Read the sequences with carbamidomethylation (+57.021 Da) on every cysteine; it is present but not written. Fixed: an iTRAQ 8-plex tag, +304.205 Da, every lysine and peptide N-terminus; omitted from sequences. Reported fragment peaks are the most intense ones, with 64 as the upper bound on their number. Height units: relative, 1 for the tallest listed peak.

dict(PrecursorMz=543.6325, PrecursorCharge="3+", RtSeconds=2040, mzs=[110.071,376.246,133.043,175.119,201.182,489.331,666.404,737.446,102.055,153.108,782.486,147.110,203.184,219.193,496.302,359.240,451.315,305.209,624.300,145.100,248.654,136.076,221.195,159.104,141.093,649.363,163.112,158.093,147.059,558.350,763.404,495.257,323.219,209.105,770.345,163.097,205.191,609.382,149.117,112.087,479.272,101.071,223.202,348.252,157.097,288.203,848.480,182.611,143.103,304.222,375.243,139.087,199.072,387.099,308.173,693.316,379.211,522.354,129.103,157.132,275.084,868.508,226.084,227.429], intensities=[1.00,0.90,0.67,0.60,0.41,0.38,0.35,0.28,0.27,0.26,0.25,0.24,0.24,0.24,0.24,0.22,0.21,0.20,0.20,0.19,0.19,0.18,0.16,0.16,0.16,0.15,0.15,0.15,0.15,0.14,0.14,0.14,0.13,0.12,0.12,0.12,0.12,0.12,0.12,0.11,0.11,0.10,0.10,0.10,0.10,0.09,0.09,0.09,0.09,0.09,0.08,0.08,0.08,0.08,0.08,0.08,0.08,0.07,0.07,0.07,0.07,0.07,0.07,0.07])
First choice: ALCNEAGLHALR, probability 0.99
Modified residues: only the fixed ones; Chemical formula: C62[13C]7H117N22[15N]O20S; Calculated mass: 1627.8771 Da; Backbone bonds with an ion: 11 of 11; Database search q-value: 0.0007
Ions assigned:
110.071: imm H
376.246: b(1)
133.043: imm C(cam)
175.119: y(1)
489.331: b(2)
666.404: y(6)
737.446: y(7)
102.055: imm E
496.302: y(4)
359.240: y(3)
248.654: y(4)++
649.363: b(3)
158.093: y(1)-NH3
763.404: b(4)
209.105: internal HA
609.382: y(5)
112.087: imm R-NH3
479.272: y(4)-NH3
348.252: a(1)
288.203: y(2)
848.480: y(8)-H2O
308.173: internal GLH
379.211: internal AGLH

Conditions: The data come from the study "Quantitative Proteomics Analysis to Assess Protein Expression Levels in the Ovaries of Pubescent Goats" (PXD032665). The sample analysed here came from Capra hircus. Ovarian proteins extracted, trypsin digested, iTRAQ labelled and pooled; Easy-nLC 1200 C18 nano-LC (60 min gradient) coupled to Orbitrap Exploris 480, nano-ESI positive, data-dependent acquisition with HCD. Recorded for this sample: strain: Anhui white goat; material: ovary; itraq mix: prepubertal and pubertal ovaries. The protease here was trypsin.